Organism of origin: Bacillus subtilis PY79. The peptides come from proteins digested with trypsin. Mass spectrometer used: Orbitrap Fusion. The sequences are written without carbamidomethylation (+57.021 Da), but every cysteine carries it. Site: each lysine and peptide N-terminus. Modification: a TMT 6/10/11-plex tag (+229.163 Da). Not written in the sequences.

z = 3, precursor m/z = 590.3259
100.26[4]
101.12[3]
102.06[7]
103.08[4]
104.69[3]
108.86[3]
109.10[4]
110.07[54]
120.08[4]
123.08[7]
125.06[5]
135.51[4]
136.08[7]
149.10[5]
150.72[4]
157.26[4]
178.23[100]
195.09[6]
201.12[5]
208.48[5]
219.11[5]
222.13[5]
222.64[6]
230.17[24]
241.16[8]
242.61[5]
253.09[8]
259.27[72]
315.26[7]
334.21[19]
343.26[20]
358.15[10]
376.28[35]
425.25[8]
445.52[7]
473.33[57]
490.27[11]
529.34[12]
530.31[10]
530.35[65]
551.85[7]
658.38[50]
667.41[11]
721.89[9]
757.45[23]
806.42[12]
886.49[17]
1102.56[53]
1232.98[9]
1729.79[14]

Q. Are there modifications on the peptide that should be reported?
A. No.

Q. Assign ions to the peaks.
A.
y(1) +K 376.28
y(2) +P 473.33
y(3) +G 530.35
y(4) +H 667.41
y(4)++ 334.21
b(1) +I 343.26
b(2) +W 529.34
b(3) +E 658.38
b(4) +V 757.45
b(5) +E 886.49
b(7) +TD 1102.56
a(1) 315.26
int. HG 195.09
int. DH 253.09
Imm-E 102.06
Imm-H 110.07
whole tag 230.17

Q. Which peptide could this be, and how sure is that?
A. IWEVETDHGPK
Est. probability: 0.99
Lower-ranked matches: none in contention